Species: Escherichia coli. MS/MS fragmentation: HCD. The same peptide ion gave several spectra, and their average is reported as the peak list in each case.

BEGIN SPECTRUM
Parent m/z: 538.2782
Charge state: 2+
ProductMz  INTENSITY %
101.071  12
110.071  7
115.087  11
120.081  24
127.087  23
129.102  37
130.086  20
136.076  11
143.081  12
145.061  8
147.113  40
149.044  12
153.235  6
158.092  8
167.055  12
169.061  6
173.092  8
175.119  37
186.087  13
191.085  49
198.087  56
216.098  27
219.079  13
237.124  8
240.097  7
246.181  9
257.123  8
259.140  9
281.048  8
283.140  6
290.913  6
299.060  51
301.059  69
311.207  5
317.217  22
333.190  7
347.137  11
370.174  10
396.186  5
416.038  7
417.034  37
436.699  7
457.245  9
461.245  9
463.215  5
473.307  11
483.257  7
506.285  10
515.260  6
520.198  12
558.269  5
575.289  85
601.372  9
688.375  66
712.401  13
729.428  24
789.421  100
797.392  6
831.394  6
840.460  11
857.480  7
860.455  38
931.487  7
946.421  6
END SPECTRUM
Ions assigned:
* 175.12 = y1+
* 333.19 = y3+
* 461.25 = y4+
* 575.29 = y5+
* 688.38 = y6+
* 789.42 = y7+
* 860.46 = y8+
* 931.49 = y9+
* 145.06 = b2+
* 216.10 = b3+
* 158.09 = y1-NH3+
* 259.14 = y2-NH3+
* 457.25 = y9-H2O++
* 198.09 = b3-H2O+
* 370.17 = b5-H2O+
* 483.26 = b6-H2O+
* 115.09 = internal-AA-CO
* 143.08 = internal-AA
* 173.09 = internal-AT
* 186.09 = internal-QG
* 101.07 = imm Q
Rank 1: GSAATLNQGTR (prob. 99%)
Elemental formula: C42H74N16O17 | Calculated monoisotopic mass: 1074.5418 Da | Source protein: ATP-dependent 6-phosphofructokinase isozyme 2 (pfkB, P06999) | Taxon: Escherichia coli